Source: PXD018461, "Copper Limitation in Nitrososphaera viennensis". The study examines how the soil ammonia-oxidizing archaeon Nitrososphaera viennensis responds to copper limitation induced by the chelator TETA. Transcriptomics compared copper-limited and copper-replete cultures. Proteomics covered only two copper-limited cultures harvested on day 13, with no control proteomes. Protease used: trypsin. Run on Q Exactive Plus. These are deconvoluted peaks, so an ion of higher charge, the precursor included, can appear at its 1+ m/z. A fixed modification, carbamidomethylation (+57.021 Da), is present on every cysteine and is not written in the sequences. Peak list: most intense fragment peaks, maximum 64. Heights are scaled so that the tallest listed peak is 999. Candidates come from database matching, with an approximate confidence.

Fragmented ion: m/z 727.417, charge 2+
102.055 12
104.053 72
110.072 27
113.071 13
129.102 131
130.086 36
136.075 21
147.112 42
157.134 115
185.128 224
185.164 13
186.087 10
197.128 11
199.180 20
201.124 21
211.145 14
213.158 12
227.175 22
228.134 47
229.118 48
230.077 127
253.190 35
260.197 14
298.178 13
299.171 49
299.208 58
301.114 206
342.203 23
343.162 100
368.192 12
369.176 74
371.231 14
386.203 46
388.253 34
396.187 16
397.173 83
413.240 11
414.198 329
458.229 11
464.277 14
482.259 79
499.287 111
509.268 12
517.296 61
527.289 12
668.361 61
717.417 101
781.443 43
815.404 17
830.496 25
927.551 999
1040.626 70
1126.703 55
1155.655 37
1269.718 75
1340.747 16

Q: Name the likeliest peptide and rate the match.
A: IANDLPLSIEQLK
Probability: 0.99

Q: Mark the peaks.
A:
imm(E)	102.055
y1-H2O	129.102
y1-NH3	130.086
y1	147.112
a2	157.134
b2	185.128
AN internal	186.087
LS internal	201.124
LP internal	211.145
DL internal	229.118
ND internal	230.077
y2	260.197
PLS internal	298.178
b3	299.171
AND internal	301.114
NDL internal	343.162
y3-NH3	371.231
a4	386.203
y3	388.253
b4-H2O	396.187
b4-NH3	397.173
b4	414.198
y8++	464.277
y4-H2O	499.287
b5-H2O	509.268
y4	517.296
b5	527.289
PLSIEQ internal	668.361
y6	717.417
y7	830.496
y8	927.551
y9	1040.626
y10	1155.655
y11	1269.718
y12	1340.747

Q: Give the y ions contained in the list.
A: y1, y2, y3, y4, y6, y7, y8, y9, y10, y11 and y12.

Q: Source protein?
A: Uncharacterized protein (NVIE_001850, A0A060HFK5), residues 92 to 104.

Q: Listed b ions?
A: b2, b3, b4 and b5.

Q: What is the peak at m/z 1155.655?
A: Peak m/z 1155.655 -> y10: the last 10 residues (DLPLSIEQLK), charge 1+.